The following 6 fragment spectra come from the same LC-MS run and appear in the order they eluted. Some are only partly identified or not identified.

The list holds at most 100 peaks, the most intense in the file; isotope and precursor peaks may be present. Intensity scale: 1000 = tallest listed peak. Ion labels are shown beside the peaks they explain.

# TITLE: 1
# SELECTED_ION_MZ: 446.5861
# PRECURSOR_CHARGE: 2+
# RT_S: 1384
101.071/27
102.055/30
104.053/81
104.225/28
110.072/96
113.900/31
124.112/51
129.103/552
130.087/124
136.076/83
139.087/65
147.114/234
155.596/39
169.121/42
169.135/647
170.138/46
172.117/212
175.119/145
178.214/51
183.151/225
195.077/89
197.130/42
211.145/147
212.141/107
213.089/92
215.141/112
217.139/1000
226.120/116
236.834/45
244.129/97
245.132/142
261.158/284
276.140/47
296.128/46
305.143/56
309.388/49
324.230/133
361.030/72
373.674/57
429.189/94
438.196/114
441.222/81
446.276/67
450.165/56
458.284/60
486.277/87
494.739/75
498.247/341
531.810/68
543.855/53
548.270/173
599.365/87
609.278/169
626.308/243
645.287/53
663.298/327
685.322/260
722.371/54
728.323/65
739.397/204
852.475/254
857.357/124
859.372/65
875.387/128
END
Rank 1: no confident match
Observed mass: 891.158 Da

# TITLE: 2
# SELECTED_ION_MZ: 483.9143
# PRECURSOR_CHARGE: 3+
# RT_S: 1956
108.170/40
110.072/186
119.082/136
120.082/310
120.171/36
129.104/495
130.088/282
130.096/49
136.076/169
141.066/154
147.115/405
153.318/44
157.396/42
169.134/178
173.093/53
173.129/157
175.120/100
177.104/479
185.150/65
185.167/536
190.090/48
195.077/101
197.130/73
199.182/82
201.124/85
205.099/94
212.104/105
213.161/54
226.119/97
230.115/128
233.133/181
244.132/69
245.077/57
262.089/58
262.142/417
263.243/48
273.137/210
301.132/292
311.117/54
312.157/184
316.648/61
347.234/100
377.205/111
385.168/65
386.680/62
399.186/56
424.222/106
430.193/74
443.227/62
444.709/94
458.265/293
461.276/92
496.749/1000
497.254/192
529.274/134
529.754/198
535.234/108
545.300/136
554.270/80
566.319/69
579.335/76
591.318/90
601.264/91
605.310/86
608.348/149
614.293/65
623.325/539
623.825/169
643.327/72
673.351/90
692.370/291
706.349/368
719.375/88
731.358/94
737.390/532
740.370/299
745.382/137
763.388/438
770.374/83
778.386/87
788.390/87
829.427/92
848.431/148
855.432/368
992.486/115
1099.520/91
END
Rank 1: not identified
Observed mass: 1448.721 Da

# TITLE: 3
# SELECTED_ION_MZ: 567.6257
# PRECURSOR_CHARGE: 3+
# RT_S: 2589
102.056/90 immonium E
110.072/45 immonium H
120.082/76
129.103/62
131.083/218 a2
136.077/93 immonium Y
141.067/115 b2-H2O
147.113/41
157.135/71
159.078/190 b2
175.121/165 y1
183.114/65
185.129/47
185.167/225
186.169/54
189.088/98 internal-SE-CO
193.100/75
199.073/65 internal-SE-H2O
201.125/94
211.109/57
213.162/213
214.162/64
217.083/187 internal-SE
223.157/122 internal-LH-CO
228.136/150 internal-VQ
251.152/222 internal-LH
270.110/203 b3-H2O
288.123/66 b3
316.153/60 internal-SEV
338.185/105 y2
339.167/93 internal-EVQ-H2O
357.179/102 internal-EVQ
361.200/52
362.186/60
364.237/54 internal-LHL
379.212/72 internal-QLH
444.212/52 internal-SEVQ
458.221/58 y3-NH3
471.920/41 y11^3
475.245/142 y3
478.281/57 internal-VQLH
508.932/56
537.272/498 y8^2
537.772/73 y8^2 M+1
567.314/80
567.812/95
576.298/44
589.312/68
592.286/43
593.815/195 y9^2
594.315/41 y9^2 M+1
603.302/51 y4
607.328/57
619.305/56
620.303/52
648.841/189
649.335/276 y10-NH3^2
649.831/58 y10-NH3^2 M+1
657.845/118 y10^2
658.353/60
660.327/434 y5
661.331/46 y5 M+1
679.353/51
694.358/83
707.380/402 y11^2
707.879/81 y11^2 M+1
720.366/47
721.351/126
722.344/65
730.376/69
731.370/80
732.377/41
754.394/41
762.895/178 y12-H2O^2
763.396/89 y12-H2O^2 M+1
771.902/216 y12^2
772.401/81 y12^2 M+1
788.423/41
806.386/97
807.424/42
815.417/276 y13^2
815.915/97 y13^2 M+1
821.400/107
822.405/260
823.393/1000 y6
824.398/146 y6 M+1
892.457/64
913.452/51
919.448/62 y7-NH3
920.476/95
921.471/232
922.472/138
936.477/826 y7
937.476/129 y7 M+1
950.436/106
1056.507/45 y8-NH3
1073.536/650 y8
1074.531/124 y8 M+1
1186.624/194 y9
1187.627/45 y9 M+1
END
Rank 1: ASEVQLHLYGQHYR (firm)
Monoisotopic mass: 1699.8431 Da; Share of listed intensity explained: 70%; Observed mass: 1699.855 Da

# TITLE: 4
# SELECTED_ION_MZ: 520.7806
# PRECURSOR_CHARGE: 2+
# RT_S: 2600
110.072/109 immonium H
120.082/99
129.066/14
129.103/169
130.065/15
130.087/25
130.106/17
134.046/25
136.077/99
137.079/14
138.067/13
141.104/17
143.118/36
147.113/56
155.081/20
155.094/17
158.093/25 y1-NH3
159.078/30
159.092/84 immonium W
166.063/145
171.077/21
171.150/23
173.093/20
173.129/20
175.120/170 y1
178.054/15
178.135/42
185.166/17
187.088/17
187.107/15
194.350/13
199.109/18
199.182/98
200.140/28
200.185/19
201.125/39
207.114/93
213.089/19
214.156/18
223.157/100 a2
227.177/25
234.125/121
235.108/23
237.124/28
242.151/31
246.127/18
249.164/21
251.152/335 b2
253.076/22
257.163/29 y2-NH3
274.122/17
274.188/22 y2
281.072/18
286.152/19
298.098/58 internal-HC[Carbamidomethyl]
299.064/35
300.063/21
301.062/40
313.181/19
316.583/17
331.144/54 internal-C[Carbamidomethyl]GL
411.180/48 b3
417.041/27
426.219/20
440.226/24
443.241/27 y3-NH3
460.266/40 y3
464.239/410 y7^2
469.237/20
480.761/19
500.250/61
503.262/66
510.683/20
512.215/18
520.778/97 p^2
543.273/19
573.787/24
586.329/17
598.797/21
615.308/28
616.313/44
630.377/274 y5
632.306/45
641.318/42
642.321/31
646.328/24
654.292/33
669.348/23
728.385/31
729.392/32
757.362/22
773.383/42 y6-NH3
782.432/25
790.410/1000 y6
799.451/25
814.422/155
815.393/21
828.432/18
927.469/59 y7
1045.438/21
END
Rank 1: LHC[Carbamidomethyl]GLWVR (firm)
Monoisotopic mass: 1039.5386 Da; Share of listed intensity explained: 52%; Observed mass: 1039.547 Da

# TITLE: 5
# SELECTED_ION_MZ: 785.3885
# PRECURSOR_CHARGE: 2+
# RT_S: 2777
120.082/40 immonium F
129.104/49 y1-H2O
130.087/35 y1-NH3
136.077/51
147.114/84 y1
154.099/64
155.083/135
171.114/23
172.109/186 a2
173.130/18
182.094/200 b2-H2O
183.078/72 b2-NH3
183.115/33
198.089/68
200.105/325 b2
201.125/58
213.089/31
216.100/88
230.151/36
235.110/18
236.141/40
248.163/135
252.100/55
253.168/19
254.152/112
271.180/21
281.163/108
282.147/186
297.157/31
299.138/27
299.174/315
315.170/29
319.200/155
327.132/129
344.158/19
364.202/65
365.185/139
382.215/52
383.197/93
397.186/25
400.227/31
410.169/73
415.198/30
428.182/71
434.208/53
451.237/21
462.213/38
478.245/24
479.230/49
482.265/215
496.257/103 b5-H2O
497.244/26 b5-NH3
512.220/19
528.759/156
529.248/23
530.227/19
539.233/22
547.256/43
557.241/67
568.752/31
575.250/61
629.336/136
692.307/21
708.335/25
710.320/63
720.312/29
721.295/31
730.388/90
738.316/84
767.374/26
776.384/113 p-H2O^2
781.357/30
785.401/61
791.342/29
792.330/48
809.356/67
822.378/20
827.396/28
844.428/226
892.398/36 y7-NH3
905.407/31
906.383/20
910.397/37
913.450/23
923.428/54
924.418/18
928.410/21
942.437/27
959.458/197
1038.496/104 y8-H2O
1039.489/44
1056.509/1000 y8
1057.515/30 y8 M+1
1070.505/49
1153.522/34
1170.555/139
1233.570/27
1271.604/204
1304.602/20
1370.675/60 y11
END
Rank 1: QATGRFEEDFIEK (tentative)
Observed mass: 1568.762 Da

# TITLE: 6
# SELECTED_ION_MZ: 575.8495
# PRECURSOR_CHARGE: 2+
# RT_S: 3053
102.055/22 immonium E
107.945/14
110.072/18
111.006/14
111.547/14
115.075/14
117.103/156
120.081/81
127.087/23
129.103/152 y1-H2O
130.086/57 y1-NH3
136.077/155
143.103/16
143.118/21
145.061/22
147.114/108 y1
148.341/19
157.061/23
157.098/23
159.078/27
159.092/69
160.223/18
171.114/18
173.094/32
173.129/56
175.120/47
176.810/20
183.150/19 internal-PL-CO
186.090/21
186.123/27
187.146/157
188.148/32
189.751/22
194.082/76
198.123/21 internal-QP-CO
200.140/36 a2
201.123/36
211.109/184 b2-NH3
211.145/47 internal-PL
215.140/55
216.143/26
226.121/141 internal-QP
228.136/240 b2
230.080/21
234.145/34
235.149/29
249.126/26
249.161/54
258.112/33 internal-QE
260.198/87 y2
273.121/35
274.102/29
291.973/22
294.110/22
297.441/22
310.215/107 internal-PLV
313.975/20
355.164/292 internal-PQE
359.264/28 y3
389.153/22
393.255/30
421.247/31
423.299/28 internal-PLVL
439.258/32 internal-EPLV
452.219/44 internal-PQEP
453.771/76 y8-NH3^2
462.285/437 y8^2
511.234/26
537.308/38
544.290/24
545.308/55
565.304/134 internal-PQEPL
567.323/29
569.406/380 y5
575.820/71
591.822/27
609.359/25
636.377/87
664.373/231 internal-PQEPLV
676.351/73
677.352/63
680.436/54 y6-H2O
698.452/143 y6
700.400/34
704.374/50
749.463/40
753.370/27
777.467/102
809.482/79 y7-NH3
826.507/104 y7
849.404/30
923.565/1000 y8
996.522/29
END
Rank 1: VQPQEPLVLK (firm)
Monoisotopic mass: 1149.6758 Da; Share of listed intensity explained: 63%; Observed mass: 1149.684 Da

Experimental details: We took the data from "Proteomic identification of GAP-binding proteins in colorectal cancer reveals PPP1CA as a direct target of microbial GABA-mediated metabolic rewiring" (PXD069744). Sampled organism(s): Homo sapiens. Conditions of this sample: strain: RKO; material: cell lysate; health: colorectal cancer; treatment: glyceraldehyde 3-phosphate. The proteins had been digested by trypsin. Instrument: Orbitrap Fusion Lumos, HCD.